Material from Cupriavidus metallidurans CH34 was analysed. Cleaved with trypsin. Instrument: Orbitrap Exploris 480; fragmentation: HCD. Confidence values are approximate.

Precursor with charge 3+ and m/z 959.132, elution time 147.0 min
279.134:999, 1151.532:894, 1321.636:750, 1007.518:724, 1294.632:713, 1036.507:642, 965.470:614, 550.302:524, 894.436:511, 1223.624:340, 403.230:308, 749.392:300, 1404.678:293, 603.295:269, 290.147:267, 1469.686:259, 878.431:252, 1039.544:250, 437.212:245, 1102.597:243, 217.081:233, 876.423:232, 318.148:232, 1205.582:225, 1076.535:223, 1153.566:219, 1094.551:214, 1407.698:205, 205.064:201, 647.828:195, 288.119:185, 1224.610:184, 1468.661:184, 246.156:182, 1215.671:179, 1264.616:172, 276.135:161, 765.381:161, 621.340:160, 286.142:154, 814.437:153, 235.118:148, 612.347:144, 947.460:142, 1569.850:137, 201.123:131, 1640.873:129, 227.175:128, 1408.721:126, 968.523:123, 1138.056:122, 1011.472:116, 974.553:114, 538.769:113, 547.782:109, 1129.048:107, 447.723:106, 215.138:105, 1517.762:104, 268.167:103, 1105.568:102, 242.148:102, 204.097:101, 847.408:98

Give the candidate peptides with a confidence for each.
AVEHINTEISEAIM[Oxidation]GLDASEQAFLDR (very strong)

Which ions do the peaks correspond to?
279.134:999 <unknown>, 1151.532:894 <y10>, 1321.636:750 <y12>, 1007.518:724 <b9>, 1294.632:713 <b12>, 1036.507:642 <y9>, 965.470:614 <y8>, 550.302:524 <b5>, 894.436:511 <b8>, 1223.624:340 <unknown>, 403.230:308 <y3>, 749.392:300 <y6>, 1404.678:293 <y13-CH4SO>, 603.295:269 <b11-H2O^2>, 290.147:267 <y2>, 1469.686:259 <unknown>, 878.431:252 <y7>, 1039.544:250 <unknown>, 437.212:245 <b4>, 1102.597:243 <unknown>, 217.081:233 <internal-SE>, 876.423:232 <b8-H2O>, 318.148:232 <internal-IM[Oxidation]G>, 1205.582:225 <b11-H2O>, 1076.535:223 <b10-H2O>, 1153.566:219 <unknown>, 1094.551:214 <b10>, 1407.698:205 <b13>, 205.064:201 <internal-M[Oxidation]G>, 647.828:195 <b12^2>, 288.119:185 <internal-SEA>, 1224.610:184 <unknown>, 1468.661:184 <y13>, 246.156:182 <unknown>, 1215.671:179 <unknown>, 1264.616:172 <y11>, 276.135:161 <unknown>, 765.381:161 <b7>, 621.340:160 <y5>, 286.142:154 <internal-GLD>, 814.437:153 <unknown>, 235.118:148 <unknown>, 612.347:144 <unknown>, 947.460:142 <y8-H2O>, 1569.850:137 <unknown>, 201.123:131 <internal-IS>, 1640.873:129 <unknown>, 227.175:128 <unknown>, 1408.721:126 <unknown>, 968.523:123 <unknown>, 1138.056:122 <unknown>, 1011.472:116 <unknown>, 974.553:114 <unknown>, 538.769:113 <b10-H2O^2>, 547.782:109 <b10^2>, 1129.048:107 <unknown>, 447.723:106 <b8^2>, 215.138:105 <unknown>, 1517.762:104 <y14-CH4SO>, 268.167:103 <unknown>, 1105.568:102 <unknown>, 242.148:102 <unknown>, 204.097:101 <unknown>, 847.408:98 <unknown>

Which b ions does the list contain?
b4, b5, b7, b8, b9, b10, b12 and b13.

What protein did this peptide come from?
Enolase 1 (eno1, Q1LPI5), residues 67 to 92.

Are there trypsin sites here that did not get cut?
Zero.